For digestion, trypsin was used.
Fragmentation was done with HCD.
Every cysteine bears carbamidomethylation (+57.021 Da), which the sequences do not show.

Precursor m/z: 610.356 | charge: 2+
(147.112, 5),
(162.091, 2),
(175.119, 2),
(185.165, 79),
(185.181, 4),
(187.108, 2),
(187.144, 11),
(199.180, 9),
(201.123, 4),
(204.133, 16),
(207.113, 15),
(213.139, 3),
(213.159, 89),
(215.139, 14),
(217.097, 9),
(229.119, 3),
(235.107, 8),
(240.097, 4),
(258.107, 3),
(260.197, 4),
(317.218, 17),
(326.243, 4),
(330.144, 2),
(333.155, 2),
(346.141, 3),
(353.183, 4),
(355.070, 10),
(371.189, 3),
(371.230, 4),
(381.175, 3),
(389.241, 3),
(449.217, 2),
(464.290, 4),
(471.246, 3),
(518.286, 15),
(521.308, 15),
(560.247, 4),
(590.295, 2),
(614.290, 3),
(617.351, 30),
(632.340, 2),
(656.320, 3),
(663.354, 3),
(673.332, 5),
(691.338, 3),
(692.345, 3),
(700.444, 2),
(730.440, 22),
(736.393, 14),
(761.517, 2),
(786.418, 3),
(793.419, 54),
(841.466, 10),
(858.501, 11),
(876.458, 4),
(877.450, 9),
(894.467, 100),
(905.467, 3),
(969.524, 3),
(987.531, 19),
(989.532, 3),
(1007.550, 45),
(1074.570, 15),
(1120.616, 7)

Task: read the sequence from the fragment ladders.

At charge 2+, a precursor m/z of 610.356 gives a neutral mass of 1218.697 Da.

The y ladder begins at 19.018 (water plus a proton) and is read from the C-terminus:
y1 147.112: +128.094 = K
y2 204.133: +57.021 = G
y3 317.218: +113.085 = L/I
y4 464.290: +147.072 = F
y5 521.308: +57.018 = G
y7 736.393: +215.085 = maybe N + T, or Q + S; order not shown
y8 793.419: +57.026 = G
y9 894.467: +101.048 = T
y10 1007.550: +113.083 = L/I
Remainder from the last y ion to MH+: 212.15 = maybe L/I + V; order not shown

Series: b; read from: N-terminus; start: a proton (1.007):
b2 213.159: +212.152 = maybe L/I + V; order not shown
b3 326.243: +113.084 = L/I

Result: [212.152 Da]LTG[215.085 Da]GFLGK, incomplete where a mass is shown. L stands for leucine or isoleucine, which have the same mass.

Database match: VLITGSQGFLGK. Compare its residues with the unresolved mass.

Gap 212.152 -> VL (212.152)
Gap 215.085 -> SQ (215.091)
Total: 1218.697 Da calculated, 1218.697 Da from the precursor.

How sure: confident, 99%
Peaks accounted for:
- y1, 147.11
- a2, 185.17
- y2-NH3, 187.11
- int. IT-CO, 187.14
- y2, 204.13
- b2, 213.16
- int. IT, 215.14
- y3, 317.22
- b3, 326.24
- int. QGF, 333.16
- y4, 464.29
- y5, 521.31
- y6-NH3, 632.34
- y7, 736.39
- y8, 793.42
- y9-H2O, 876.46
- y9, 894.47
- y10-H2O, 989.53
- y10, 1007.55
Likely co-fragmented peptide: FSEQIVEELK (2+), giving b2 235.11, y2 260.20, y3 389.24, y5 617.35, y8 987.53, y9 1074.57